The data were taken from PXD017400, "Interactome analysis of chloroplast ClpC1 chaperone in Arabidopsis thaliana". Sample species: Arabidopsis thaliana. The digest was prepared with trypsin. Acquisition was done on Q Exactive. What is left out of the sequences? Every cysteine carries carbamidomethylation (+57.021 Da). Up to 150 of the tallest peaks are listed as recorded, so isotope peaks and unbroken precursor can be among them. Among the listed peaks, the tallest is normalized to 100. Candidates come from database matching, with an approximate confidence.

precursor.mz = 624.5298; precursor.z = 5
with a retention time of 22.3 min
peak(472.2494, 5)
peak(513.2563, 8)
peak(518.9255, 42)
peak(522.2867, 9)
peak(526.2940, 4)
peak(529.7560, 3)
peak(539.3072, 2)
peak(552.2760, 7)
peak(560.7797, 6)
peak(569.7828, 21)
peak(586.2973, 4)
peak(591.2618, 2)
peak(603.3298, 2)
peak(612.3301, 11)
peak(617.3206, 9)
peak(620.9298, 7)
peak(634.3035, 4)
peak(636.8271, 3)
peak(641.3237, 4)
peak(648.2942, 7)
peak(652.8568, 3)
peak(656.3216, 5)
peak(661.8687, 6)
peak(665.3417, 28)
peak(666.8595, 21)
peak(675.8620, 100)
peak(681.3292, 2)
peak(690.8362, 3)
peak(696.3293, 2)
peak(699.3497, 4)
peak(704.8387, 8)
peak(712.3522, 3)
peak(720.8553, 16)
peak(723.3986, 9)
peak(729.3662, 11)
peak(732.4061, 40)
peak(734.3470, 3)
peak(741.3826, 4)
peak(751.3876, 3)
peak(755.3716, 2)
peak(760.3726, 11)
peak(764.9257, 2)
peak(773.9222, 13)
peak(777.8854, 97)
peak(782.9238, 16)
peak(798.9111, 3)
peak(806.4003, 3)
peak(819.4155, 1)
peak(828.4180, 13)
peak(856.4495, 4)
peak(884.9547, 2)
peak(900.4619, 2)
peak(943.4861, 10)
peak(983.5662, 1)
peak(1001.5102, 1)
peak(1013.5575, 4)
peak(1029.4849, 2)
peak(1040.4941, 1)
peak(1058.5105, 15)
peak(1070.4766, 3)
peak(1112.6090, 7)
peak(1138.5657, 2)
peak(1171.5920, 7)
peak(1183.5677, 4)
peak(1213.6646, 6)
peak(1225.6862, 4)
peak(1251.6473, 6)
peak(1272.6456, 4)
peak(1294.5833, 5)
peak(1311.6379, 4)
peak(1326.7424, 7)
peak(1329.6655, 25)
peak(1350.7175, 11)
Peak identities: 472.2494 [y8^2]; 518.9255 [y14^3]; 522.2867 [b14^3]; 526.2940 [y4]; 529.7560 [y9^2]; 552.2760 [b5]; 560.7797 [b10-18^2]; 569.7828 [b10^2]; 586.2973 [y10^2]; 617.3206 [b11-18^2]; 620.9298 [precursor-18^5]; 636.8271 [y11^2]; 641.3237 [y5]; 656.3216 [y12-18^2]; 665.3417 [y12^2]; 666.8595 [b12-18^2]; 675.8620 [b12^2]; 681.3292 [b6-18]; 699.3497 [b6]; 720.8553 [y13-17^2]; 723.3986 [b13-18^2]; 729.3662 [y13^2]; 732.4061 [b13^2]; 773.9222 [b14-18^2]; 777.8854 [y14^2]; 782.9238 [b14^2]; 819.4155 [y15-18^2]; 828.4180 [y15^2]; 856.4495 [y7]; 884.9547 [y16^2]; 943.4861 [y8]; 1040.4941 [y9-18]; 1058.5105 [y9]; 1138.5657 [b10]; 1171.5920 [y10]; 1251.6473 [b11]; 1272.6456 [y11]; 1311.6379 [y12-18]; 1329.6655 [y12]; 1350.7175 [b12]
ID: HTEALFGRPEIVITPQGTIDSSKDEHIK
Chance of being right: 99%
Chemical formula: C137H220N38O45
Monoisotopic mass: 3117.6095 Da
Precursor mass error: +1.0 ppm
Backbone bonds with an ion: 16 of 27
Precursor neutral mass: 3117.613 Da
Residues the ladder does not order: H1-L5, G7-E10, S22-K23, E25-K28